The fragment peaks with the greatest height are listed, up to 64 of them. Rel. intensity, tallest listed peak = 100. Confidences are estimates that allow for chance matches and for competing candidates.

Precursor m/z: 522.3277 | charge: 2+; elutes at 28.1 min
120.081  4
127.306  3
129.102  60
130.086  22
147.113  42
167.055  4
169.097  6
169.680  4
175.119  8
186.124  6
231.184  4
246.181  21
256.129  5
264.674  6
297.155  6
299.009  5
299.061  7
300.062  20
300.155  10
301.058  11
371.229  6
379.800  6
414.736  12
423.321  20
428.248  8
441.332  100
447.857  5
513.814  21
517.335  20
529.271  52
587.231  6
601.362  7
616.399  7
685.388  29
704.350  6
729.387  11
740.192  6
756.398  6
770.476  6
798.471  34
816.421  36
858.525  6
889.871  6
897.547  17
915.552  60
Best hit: KGELVTGIVK 99%
Mods: none
Formula: C47H86N12O14
Matched intensity: 52%
Bonds covered: 7 of 9
Source protein: Transcription termination/antitermination protein NusA (nusA, A0A2K8U6C4)
Residues: 139-148
Observed mass: 1042.641 Da
Marked peaks:
  129.102 y1-H2O
  130.086 y1-NH3
  147.113 y1
  169.097 b2-NH3
  186.124 b2
  246.181 y2
  297.155 b3-H2O
  300.155 GEL internal
  371.229 LVTG internal
  428.248 b4
  513.814 p-NH3^2
  517.335 y5
  616.399 y6
  685.388 b7
  770.476 a8
  798.471 b8
  858.525 y8
  897.547 b9
  915.552 y9

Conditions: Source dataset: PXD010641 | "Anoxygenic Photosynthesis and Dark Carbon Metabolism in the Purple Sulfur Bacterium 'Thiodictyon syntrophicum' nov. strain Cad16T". Biological source: Candidatus Thiodictyon syntrophicum str. Cad16. Sample conditions: strain: Cad16T; genome: GCA_002813775.1; material: cells from in situ dialysis bag culture; medium: autotrophic Pfennig's medium II; setting: Lake Cadagno chemocline, in situ. The protease used was trypsin. Spectra were recorded on Q Exactive using HCD fragmentation.